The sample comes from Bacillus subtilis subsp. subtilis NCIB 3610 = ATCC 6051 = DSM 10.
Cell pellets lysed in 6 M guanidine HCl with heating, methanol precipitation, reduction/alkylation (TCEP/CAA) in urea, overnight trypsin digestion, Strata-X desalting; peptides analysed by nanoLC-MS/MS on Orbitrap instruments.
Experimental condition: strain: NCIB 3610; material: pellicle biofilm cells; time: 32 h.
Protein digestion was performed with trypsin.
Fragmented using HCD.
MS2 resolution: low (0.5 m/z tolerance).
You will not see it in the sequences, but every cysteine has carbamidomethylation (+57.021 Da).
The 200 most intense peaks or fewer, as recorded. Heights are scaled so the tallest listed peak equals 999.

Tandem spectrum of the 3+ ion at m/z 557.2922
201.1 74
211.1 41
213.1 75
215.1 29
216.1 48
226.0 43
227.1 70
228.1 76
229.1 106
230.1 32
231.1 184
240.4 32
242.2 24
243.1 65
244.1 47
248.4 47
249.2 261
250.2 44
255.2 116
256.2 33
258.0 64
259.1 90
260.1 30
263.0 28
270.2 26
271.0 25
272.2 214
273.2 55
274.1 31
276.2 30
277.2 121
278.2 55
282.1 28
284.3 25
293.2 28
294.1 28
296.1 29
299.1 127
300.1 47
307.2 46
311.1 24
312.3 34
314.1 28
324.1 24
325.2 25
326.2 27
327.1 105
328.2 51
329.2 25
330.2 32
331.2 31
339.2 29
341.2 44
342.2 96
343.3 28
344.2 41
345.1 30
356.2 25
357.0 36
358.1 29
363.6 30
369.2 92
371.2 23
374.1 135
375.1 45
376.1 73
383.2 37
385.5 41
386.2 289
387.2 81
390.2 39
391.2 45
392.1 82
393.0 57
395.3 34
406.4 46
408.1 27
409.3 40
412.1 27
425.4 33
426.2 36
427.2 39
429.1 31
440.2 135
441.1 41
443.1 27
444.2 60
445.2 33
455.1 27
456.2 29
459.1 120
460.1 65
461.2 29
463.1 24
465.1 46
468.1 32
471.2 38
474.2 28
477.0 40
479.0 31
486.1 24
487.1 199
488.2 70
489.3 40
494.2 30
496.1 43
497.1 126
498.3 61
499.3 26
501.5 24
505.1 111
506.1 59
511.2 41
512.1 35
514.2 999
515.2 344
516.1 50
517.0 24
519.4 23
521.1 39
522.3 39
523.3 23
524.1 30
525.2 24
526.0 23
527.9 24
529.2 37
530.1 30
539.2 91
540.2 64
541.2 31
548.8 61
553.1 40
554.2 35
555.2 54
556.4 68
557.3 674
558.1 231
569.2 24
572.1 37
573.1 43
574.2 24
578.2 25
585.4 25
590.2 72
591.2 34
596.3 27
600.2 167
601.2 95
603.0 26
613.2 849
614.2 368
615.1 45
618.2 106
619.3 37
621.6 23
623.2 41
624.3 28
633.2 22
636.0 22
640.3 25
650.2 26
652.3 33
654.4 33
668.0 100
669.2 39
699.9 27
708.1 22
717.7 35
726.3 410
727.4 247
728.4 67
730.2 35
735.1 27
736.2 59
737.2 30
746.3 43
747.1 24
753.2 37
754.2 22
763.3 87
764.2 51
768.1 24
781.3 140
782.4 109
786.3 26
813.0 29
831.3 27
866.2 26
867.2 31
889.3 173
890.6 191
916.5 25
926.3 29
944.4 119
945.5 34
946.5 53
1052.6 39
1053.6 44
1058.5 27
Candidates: {"EFDLLYYLVQNPR": "near certain, 99%"}
Modified residues: none | Monoisotopic mass: 1668.8512 Da | Intensity explained: 40% | Backbone bonds with an ion: 10 of 12 | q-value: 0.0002 | Protein: Uncharacterized transcriptional regulatory protein YclJ (yclJ, P94413) | Organism: Bacillus subtilis | Neutral mass: 1668.855 Da | Order not fixed by the main ion series: E1-F2, P12-R13
Peak annotations: 272.2 y2, 386.2 y3, 514.2 y4, 613.2 y5, 726.3 y6, 889.3 y7, 277.2 b2, 392.1 b3, 505.1 b4, 618.2 b5, 781.3 b6, 944.4 b7, 369.2 y3-17, 259.1 b2-18, 374.1 b3-18, 487.1 b4-18, 600.2 b5-18, 763.3 b6-18, 375.1 b3-18 M+1, 387.2 y3 M+1, 488.2 b4-18 M+1, 515.2 y4 M+1, 614.2 y5 M+1, 619.3 b5 M+1, 727.4 y6 M+1, 764.2 b6-18 M+1, 945.5 b7 M+1